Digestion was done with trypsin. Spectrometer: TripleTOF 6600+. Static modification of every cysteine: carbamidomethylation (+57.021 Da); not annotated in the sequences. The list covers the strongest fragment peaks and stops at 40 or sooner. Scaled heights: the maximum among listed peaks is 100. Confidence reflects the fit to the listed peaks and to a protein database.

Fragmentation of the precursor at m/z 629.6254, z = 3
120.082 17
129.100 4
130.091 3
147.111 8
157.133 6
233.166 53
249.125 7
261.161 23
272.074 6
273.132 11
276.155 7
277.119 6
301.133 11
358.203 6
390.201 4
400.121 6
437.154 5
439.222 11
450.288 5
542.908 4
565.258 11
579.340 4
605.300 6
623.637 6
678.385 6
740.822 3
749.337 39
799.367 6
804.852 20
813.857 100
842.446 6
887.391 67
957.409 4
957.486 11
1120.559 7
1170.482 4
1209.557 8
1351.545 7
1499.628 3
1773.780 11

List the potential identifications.
IFECQGNENEKVYEK (confidence 99%)

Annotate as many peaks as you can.
147.111  y1
276.155  y2
439.222  y3
1209.557  y10
605.300  y10++
749.337  y12++
813.857  y13++
542.908  y13+++
1773.780  y14
887.391  y14++
261.161  b2
390.201  b3
740.822  y12-NH3++
804.852  y13-H2O++
233.166  a2
249.125  int FE-CO
277.119  int FE
120.082  imm. F